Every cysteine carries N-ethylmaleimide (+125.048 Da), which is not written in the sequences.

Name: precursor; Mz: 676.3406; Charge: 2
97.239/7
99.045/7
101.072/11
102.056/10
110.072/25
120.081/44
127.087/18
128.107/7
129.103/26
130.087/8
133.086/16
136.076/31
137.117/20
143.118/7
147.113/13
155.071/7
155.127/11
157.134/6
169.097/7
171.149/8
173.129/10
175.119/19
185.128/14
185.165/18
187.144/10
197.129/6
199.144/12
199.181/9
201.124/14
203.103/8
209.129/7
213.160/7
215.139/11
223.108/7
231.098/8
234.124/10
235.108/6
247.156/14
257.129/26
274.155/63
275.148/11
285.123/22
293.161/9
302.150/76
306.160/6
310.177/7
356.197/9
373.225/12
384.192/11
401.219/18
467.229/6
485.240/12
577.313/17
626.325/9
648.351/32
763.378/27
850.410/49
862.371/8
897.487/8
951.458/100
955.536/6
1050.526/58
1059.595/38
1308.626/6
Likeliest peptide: (+26.02)-QFVTSDAGTIMR - 65%
Precursor neutral mass: 1350.667 Da
Marked peaks: 101.072 [Imm-Q] | 120.081 [Imm-F] | 127.087 [a1] | 173.129 [internal VT-CO] | 175.119 [y1] | 187.144 [internal TI-CO] | 197.129 [internal TI-H2O] | 201.124 [internal VT] | 215.139 [internal TI] | 274.155 [a2] | 285.123 [b2-NH3] | 302.150 [b2] | 306.160 [y2] | 373.225 [a3] | 384.192 [b3-NH3] | 401.219 [b3] | 467.229 [y9-H2O 2+] | 485.240 [b4-NH3] | 577.313 [y5] | 648.351 [y6] | 763.378 [y7] | 850.410 [y8] | 951.458 [y9] | 1050.526 [y10]

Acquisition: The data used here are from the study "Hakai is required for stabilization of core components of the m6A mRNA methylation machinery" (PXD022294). Organism(s): Drosophila melanogaster. Conditions of this sample: strain: S2R+; material: cells; silac mix: Hakai knockdown (heavy) vs lacZ control knockdown (light), forward. Proteins were proteolysed with trypsin. Acquisition details: instrument Q Exactive Plus, fragmentation HCD.